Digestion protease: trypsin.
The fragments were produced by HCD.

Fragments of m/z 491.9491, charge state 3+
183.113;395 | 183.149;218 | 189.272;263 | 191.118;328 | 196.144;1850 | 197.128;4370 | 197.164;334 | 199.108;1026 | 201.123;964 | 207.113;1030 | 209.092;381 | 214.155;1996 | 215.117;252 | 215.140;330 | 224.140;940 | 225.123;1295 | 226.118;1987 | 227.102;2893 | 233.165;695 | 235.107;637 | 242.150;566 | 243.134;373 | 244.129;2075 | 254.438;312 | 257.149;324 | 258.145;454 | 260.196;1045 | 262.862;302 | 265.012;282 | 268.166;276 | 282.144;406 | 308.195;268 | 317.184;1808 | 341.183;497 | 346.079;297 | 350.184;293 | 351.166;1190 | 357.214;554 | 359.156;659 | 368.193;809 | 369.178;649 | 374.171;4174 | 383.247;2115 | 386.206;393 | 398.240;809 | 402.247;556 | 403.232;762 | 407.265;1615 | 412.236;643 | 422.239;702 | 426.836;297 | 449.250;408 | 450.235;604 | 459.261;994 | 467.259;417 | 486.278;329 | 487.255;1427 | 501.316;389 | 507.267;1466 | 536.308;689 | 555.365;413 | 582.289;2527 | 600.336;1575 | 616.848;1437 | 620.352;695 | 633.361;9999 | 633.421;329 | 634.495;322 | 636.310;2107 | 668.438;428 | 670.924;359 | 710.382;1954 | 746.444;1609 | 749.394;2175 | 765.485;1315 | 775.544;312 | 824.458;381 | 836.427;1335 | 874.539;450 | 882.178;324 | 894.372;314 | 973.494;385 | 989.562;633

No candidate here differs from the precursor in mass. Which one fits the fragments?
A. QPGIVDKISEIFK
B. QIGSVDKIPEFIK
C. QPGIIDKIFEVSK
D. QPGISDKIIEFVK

QIGSVDKIPEFIK, candidate B. The counts of b and y ions that match are 3 for A, 11 for B, 1 for C and 2 for D.

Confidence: firm
Peak labels: a2 214.16 | b2-H2O 224.14 | b2-NH3 225.12 | int. GSV-H2O 226.12 | b2 242.15 | int. GSV 244.13 | int. IGS 258.15 | y2 260.20 | b3-NH3 282.14 | y5^2 317.18 | int. DKI 357.21 | int. GSVD 359.16 | b4-H2O 368.19 | b4-NH3 369.18 | int. PEF 374.17 | b4 386.21 | y3 407.27 | b8-H2O^2 412.24 | b5-H2O 467.26 | precursor-NH3^3 486.28 | int. IPEF 487.26 | y4 536.31 | b6-H2O 582.29 | y11^2 616.85 | y5 633.36 | b7-H2O 710.38 | y6 746.44 | b8-NH3 824.46 | y7 874.54 | y8 989.56